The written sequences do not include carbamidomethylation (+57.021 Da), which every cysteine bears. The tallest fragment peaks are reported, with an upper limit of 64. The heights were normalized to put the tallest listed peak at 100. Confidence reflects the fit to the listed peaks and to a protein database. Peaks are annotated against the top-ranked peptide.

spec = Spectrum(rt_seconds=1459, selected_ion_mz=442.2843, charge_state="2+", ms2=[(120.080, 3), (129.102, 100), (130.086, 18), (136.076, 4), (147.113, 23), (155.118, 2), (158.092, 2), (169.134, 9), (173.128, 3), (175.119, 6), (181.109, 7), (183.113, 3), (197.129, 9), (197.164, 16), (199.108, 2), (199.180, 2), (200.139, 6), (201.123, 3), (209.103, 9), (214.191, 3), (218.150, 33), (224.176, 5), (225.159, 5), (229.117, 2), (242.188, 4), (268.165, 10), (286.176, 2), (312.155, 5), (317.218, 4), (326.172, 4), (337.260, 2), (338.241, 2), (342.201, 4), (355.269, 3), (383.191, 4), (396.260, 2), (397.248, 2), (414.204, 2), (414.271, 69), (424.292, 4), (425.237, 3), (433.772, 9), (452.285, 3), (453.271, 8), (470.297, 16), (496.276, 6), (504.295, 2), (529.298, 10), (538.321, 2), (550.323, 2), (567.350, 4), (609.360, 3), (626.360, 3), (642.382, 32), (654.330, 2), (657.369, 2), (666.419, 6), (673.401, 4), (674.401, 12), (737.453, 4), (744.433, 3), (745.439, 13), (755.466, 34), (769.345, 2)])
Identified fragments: y1 +K = 147.113, y2 +A = 218.150, y3 +V = 317.218, y4 +P = 414.271, y5 +D = 529.298, y6 +L = 642.382, y7 +L = 755.466, b2 +KL = 242.188, b3 +L = 355.269, b4 +D = 470.297, b5 +P = 567.350, b6 +V = 666.419, b7 +A = 737.453, y1-18 = 129.102, y1-17 = 130.086, y2-18 = 200.139, y2-17 = 201.123, y4-18 = 396.260, y4-17 = 397.248, b2-18 = 224.176, b2-17 = 225.159, b3-18 = 337.260, b3-17 = 338.241, b4-18 = 452.285, b4-17 = 453.271, b5-17 = 550.323, a2 = 214.191, parent-17^2 = 433.772, PV-28 internal = 169.134, PV internal = 197.129, LD internal = 229.117, PVA internal = 268.165, DPV internal = 312.155, LDP internal = 326.172, LLD internal = 342.201, DPVA internal = 383.191, LDPV internal = 425.237
ID: KLLDPVAK
Probability: 0.99
Mods: none
Precursor error: +0.2 ppm
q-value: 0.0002
Measured neutral mass: 882.554 Da
Order not fixed by the main ion series: none

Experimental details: The digest was prepared with trypsin. Fragment spectra were generated by HCD and measured on Orbitrap Exploris 480.